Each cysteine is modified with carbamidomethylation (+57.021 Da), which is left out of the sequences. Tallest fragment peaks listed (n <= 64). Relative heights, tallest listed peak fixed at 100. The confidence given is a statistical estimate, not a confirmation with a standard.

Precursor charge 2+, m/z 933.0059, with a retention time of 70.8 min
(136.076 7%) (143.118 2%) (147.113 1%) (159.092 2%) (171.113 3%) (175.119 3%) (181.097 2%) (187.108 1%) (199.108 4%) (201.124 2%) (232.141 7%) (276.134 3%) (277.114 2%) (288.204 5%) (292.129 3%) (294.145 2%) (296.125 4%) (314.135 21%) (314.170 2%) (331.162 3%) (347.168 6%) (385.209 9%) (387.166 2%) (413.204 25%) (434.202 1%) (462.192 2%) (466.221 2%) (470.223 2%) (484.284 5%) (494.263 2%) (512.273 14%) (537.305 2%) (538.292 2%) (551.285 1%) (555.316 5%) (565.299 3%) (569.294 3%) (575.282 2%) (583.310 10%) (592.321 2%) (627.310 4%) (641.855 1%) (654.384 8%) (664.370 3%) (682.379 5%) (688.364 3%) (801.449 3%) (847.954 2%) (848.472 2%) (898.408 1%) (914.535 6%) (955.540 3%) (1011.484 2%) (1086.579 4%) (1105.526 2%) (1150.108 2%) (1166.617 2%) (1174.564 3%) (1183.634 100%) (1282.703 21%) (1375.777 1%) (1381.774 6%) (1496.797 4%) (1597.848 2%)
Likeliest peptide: GLPTDVVPGDILLLDDGR
Assignment confidence: high, 99%
Molecular formula: C82H137N21O28; Intensity explained: 78%; Backbone bonds with an ion: 15 of 17; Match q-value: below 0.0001; Order taken from the database: G1-L2, G9-D10
Ions assigned:
143.118,a2
171.113,b2
175.119,y1
181.097,int(PT-H2O)
199.108,int(PT)
232.141,y2
296.125,int(PTD-H2O)
314.135,int(PTD)
314.170,int(DVV)
347.168,y3
413.204,int(PTDV)
462.192,y4
512.273,int(PTDVV)
555.316,a6
565.299,b6-H2O
575.282,y5
583.310,b6
592.321,y11++
641.855,y12++
654.384,a7
664.370,b7-H2O
682.379,b7
688.364,y6
801.449,y7
847.954,y16++
914.535,y8
1086.579,y10
1166.617,y11-NH3
1183.634,y11
1282.703,y12
1381.774,y13
1496.797,y14
1597.848,y15

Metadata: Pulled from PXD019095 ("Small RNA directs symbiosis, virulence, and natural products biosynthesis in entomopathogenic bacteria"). The material is from Photorhabdus laumondii. The enzyme used for digestion was trypsin. MS instrument: Q Exactive.